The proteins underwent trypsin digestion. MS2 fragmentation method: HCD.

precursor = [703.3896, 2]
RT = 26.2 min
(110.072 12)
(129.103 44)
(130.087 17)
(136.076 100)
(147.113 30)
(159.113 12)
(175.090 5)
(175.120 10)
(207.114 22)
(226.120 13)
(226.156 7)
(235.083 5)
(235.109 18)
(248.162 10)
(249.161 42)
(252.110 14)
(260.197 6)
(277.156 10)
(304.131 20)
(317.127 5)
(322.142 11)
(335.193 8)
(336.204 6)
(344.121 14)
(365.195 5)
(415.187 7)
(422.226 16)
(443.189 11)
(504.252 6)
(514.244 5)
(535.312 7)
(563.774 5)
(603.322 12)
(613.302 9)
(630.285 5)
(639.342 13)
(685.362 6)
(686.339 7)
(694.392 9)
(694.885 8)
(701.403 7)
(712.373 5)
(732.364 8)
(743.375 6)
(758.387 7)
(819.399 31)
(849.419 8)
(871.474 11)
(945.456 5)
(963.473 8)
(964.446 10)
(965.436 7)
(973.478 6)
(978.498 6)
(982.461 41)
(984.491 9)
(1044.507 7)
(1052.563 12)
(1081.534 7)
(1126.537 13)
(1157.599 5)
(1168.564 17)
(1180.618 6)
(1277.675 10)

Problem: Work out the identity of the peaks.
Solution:
y1-18: 129.103
y1-17: 130.087
y1: 147.113
b2: 226.156
y2: 248.162
y3: 335.193
b3-18: 336.204
y4: 422.226
y5: 535.312
y11^2: 639.342
parent-18^2: 694.392
parent-17^2: 694.885
int PQFQEI: 743.375
b6: 758.387
b7: 871.474
y9: 1052.563
y10: 1180.618
y11: 1277.675

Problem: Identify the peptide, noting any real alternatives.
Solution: KPQFQEIISSTK, high, 99%